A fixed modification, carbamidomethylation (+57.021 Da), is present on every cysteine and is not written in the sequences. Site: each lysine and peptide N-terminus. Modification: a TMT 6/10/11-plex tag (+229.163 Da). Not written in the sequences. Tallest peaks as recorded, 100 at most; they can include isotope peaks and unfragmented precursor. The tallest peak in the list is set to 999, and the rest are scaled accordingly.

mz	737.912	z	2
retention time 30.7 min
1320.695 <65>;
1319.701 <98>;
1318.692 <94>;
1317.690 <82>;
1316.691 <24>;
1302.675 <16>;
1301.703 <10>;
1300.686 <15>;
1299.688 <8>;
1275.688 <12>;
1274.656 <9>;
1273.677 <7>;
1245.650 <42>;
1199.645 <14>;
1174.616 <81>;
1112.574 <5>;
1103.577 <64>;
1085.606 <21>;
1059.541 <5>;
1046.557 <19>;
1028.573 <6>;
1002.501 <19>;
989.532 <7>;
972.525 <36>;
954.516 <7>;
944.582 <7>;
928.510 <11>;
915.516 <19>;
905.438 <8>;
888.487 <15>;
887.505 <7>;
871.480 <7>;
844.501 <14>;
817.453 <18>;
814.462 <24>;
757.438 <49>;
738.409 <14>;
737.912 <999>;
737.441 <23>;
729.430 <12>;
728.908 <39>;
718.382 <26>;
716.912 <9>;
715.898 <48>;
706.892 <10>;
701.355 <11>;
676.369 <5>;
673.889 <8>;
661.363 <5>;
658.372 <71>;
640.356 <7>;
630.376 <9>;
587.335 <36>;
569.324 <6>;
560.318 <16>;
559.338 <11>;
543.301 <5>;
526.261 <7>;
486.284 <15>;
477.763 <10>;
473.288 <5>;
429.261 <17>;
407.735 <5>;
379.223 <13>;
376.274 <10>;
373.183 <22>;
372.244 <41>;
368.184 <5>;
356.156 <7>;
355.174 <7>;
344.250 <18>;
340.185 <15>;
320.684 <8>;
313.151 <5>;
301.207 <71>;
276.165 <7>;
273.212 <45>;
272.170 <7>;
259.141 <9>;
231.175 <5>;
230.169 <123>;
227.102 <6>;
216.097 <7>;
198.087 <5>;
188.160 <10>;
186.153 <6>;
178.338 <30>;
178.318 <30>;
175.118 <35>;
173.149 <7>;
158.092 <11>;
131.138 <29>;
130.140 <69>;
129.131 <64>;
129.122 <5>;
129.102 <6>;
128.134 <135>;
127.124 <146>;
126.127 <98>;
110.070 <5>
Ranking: {"AAGGTAVGTGLNTR": 0.99}
Molecular formula: C58[13C]4H108N19[15N]O21
Calculated mass: 1473.8102 Da
Bonds covered: 13 of 13
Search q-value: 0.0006
Protein's organism: Homo sapiens
Precursor neutral mass: 1473.809 Da
Peptide ends: one end was not made by the enzyme
Residues the ladder does not order: none
Explained peaks: 126.13 -> reporter ion | 127.12 -> reporter ion | 128.13 -> reporter ion | 129.13 -> reporter ion | 130.14 -> reporter ion | 131.14 -> reporter ion | 158.09 -> y1-NH3 | 175.12 -> y1 | 198.09 -> internal NT-H2O | 216.10 -> internal NT | 230.17 -> tag ion | 231.18 -> tag ion isotope | 259.14 -> y2-NH3 | 273.21 -> a1 | 276.17 -> y2 | 301.21 -> b1 | 344.25 -> a2 | 372.24 -> b2 | 373.18 -> y3-NH3 | 429.26 -> b3 | 486.28 -> b4 | 559.34 -> a5 | 560.32 -> y5 | 569.32 -> b5-H2O | 587.34 -> b5 | 630.38 -> a6 | 640.36 -> b6-H2O | 658.37 -> b6 | 661.36 -> y6 | 701.36 -> y7-NH3 | 718.38 -> y7 | 728.91 -> prec-H2O 2+ | 737.91 -> prec 2+ | 738.41 -> prec 2+ isotope | 757.44 -> b7 | 814.46 -> b8 | 817.45 -> y8 | 888.49 -> y9 | 915.52 -> b9 | 954.52 -> b10-H2O | 972.53 -> b10 | 989.53 -> y10 | 1046.56 -> y11 | 1085.61 -> b11 | 1103.58 -> y12 | 1174.62 -> y13 | 1199.65 -> b12 | 1300.69 -> b13

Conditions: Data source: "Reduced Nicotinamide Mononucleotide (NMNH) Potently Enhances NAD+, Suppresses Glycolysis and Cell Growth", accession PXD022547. Source organism: Homo sapiens. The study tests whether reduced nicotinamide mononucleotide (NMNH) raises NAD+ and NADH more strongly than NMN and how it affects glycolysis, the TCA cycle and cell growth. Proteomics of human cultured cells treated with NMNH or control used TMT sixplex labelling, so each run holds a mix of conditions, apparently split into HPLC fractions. Conditions of this sample: material: cultured cells. Enzyme used for proteolysis: trypsin. These are HCD spectra acquired on Orbitrap Fusion Lumos.